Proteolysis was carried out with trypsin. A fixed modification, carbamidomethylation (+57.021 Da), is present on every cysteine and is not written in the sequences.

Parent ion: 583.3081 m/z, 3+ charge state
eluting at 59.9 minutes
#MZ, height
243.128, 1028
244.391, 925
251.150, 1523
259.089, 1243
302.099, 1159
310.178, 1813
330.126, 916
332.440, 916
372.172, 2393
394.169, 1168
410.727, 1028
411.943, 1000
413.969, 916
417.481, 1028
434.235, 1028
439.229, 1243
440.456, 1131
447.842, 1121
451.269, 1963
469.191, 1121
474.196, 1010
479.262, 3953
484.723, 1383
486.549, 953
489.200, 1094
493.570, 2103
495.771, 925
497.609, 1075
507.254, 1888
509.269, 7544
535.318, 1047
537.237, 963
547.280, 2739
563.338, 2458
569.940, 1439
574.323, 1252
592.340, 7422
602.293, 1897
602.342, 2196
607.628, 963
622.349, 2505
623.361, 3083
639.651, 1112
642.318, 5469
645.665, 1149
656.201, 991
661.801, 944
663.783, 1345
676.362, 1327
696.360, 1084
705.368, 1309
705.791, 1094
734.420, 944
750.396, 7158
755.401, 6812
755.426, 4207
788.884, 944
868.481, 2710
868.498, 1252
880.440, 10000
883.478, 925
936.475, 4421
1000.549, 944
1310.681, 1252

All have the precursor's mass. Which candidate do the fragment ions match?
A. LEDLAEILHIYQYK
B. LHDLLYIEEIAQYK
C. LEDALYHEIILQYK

Result: B, LHDLLYIEEIAQYK. How many b and y ions does each candidate match? 3 for A, 10 for B and 2 for C.

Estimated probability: 99%
Assignments: y2 = 310.18, y4 = 509.27, y5 = 622.35, y7 = 880.44, b2 = 251.15, b4 = 479.26, b5 = 592.34, b6 = 755.40, b7 = 868.50, b11 = 1310.68, internal IEE = 372.17